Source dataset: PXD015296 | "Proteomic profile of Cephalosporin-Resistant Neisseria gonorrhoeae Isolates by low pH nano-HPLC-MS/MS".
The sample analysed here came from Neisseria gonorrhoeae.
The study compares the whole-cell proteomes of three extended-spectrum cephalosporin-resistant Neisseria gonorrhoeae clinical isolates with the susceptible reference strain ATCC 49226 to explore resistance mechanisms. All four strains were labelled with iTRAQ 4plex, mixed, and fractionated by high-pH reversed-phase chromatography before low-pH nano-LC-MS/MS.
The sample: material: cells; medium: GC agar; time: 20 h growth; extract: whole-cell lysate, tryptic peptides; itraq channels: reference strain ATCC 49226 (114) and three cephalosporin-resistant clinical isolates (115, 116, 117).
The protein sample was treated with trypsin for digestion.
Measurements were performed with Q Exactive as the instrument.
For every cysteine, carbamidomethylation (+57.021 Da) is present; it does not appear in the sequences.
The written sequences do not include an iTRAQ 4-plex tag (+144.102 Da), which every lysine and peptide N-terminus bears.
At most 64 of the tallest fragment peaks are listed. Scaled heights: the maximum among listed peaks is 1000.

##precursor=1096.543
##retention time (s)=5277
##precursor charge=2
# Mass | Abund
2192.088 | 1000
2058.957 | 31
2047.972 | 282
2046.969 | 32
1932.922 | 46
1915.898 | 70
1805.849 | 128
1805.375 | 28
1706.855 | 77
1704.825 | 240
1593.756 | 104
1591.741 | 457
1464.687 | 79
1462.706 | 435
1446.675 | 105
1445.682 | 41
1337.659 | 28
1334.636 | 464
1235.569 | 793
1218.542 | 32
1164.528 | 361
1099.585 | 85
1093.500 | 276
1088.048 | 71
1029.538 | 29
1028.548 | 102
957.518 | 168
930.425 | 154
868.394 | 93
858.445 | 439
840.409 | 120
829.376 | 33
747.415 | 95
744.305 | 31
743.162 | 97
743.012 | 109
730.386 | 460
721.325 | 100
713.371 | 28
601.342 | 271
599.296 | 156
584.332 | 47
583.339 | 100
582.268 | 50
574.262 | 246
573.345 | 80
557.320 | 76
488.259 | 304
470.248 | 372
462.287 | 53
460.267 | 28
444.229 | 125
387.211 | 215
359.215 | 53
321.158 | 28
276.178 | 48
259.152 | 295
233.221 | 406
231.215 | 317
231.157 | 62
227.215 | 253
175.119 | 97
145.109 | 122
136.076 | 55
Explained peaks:
ion	m/z
y1 +R	175.119
y4 +NFY	599.296
y6 +TE	829.376
y7 +T	930.425
y8 +Y	1093.500
y9 +A	1164.528
y10 +A	1235.569
y11 +V	1334.636
y12 +Q	1462.706
y13 +E	1591.741
y14 +L	1704.825
b1 +N	259.152
b2 +Q	387.211
b3 +T	488.259
b4 +L	601.342
b5 +E	730.386
b6 +Q	858.445
b7 +V	957.518
b8 +A	1028.548
b9 +A	1099.585
y2-NH3	321.158
y4-NH3	582.268
y9-NH3 2+	574.262
y10-NH3	1218.542
y12-NH3	1445.682
b3-H2O	470.248
a1	231.157
a2	359.215
a3	460.267
a4	573.345
prec	2192.088
Imm-Y	136.076
cleaved tag	145.109
Top hit: NQTLEQVAAYTTENFYR
Probability: 99%
Modified residues: only the fixed ones
Elemental formula: C94[13C]3H146N25[15N]O32
Calculated mass: 2191.0667 Da
Share of listed intensity explained: 71%
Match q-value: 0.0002
Observed mass: 2191.071 Da